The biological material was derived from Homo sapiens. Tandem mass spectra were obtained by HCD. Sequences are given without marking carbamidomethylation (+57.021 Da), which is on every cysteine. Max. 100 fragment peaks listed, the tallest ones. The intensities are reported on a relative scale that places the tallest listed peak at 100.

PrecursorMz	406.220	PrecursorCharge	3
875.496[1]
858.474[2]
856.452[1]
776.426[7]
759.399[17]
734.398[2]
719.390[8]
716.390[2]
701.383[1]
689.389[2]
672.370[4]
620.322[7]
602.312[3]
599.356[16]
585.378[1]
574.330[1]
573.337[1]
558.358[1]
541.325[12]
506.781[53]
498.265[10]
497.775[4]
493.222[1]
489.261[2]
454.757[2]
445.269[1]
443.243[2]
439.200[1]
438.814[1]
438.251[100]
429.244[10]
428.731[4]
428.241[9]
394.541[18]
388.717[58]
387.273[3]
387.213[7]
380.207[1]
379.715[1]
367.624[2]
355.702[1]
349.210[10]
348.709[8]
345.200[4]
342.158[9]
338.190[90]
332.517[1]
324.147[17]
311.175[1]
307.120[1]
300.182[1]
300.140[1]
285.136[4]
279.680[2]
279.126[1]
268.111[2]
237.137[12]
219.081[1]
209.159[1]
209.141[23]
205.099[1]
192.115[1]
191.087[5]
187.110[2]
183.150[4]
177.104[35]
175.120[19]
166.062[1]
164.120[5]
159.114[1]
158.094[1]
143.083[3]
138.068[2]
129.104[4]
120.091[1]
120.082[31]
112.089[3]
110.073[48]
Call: GFHVSMLNRR - 99%
Mods: none
Chemical formula: C52H85N19O13S
Monoisotopic mass: 1215.6295 Da
Source protein: Voltage-dependent calcium channel gamma-4 subunit (CACNG4, Q9UBN1)
Organism: Homo sapiens
Neutral mass: 1215.638 Da
Fragment ions: 110.073 is imm H | 112.089 is imm R-NH3 | 120.082 is imm F | 158.094 is y1-NH3 | 159.114 is int. VS-CO | 175.120 is y1 | 177.104 is a2 | 187.110 is int. VS | 191.087 is int. SM-CO | 205.099 is b2 | 209.141 is int. HV-CO | 219.081 is int. SM | 237.137 is int. HV | 279.680 is y4++ | 285.136 is int. FH | 324.147 is b3-H2O | 338.190 is y8+++ | 342.158 is b3 | 345.200 is y5++ | 379.715 is y6-H2O++ | 380.207 is y6-NH3++ | 387.213 is y9+++ | 388.717 is y6++ | 428.241 is y3-NH3 | 429.244 is y7-H2O++ | 438.251 is y7++ | 445.269 is y3 | 497.775 is y8-H2O++ | 498.265 is y8-NH3++ | 506.781 is y8++ | 541.325 is y4-NH3 | 558.358 is y4 | 672.370 is y5-NH3 | 689.389 is y5 | 759.399 is y6-NH3 | 776.426 is y6 | 858.474 is y7-NH3 | 875.496 is y7